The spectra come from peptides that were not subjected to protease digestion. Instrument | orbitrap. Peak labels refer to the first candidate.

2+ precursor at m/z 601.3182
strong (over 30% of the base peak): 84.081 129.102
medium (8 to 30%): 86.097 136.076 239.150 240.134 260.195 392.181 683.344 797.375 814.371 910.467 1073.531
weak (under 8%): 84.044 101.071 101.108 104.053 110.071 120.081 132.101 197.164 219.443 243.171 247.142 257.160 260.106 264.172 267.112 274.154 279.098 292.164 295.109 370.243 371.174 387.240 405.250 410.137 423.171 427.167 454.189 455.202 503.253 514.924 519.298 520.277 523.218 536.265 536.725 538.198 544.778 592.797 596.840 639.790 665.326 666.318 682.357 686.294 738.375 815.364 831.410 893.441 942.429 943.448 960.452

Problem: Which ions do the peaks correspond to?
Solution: 84.044 imm. Q-NH3; 84.081 imm. K-NH3; 86.097 imm. L/I; 101.071 imm. Q; 101.108 a1; 104.053 imm. M; 132.101 y1; 136.076 imm. Y; 243.171 y2-NH3; 260.195 y2; 264.172 a2; 274.154 b2-H2O; 292.164 b2; 370.243 y3-H2O; 387.240 b3-H2O; 392.181 internal-YLD; 405.250 b3; 410.137 internal-DYM; 423.171 internal-YMQ; 503.253 b4-NH3; 519.298 y4; 520.277 b4; 523.218 internal-LDYM; 538.198 internal-DYMQ; 592.797 prec-NH3^2; 665.326 b5-H2O; 666.318 b5-NH3; 682.357 y5; 683.344 b5; 797.375 y6; 814.371 b6; 893.441 y7-NH3; 910.467 y7; 942.429 b7; 1073.531 y8

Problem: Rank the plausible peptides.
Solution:
* KYLDYMQKI, near certain, 99%

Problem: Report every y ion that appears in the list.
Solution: y1, y2, y4, y5, y6, y7 and y8.

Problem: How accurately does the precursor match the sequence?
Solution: +0.5 ppm, based on a calculated m/z of 601.3179.

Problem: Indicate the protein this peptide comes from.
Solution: Serine beta-lactamase-like protein LACTB, mitochondrial (LACTB, P83111), residues 342 to 350.